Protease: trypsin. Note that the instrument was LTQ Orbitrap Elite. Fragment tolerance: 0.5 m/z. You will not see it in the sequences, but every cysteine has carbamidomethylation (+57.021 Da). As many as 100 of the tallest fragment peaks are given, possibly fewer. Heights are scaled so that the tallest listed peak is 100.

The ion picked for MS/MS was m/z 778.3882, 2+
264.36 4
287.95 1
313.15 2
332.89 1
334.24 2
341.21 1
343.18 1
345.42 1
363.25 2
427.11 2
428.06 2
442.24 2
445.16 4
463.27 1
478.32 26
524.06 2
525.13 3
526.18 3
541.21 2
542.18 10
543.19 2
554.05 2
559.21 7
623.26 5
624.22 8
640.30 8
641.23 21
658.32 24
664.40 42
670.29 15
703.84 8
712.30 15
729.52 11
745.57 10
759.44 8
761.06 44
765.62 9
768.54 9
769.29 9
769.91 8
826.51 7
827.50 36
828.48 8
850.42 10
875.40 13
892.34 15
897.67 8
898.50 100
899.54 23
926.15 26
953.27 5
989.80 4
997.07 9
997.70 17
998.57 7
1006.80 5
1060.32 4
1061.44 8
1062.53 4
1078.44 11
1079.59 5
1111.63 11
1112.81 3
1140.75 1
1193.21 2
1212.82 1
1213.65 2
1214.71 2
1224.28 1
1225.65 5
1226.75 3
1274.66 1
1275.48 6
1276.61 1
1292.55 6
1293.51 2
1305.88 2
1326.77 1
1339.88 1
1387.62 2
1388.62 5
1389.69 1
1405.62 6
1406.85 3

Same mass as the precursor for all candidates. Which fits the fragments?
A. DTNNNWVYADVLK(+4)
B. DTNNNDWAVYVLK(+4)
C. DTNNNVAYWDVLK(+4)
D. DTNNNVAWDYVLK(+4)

C fits best. Count the b and y ions that match: 16 for A, 14 for B, 20 for C and 18 for D.

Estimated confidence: firm, 99%
Fragment matches:
ion	m/z
y2	264.36
b3-H2O	313.15
y3	363.25
b4-H2O	427.11
b4	445.16
y4	478.32
b5-H2O	541.21
b5-NH3	542.18
b5-NH3 isotope	543.19
b5	559.21
b6-H2O	640.30
b6-NH3	641.23
b6	658.32
y5	664.40
y11 2+	670.29
b7-NH3	712.30
parent-H2O 2+	769.29
y6	827.50
y6 isotope	828.48
b8-NH3	875.40
b8	892.34
y7	898.50
y7 isotope	899.54
y8	997.70
y8 isotope	998.57
b9-NH3	1061.44
b9-NH3 isotope	1062.53
b9	1078.44
b9 isotope	1079.59
y9	1111.63
y9 isotope	1112.81
y10	1225.65
y10 isotope	1226.75
b11-NH3	1275.48
b11-NH3 isotope	1276.61
b11	1292.55
b11 isotope	1293.51
b12-H2O	1387.62
b12-NH3	1388.62
b12-NH3 isotope	1389.69
b12	1405.62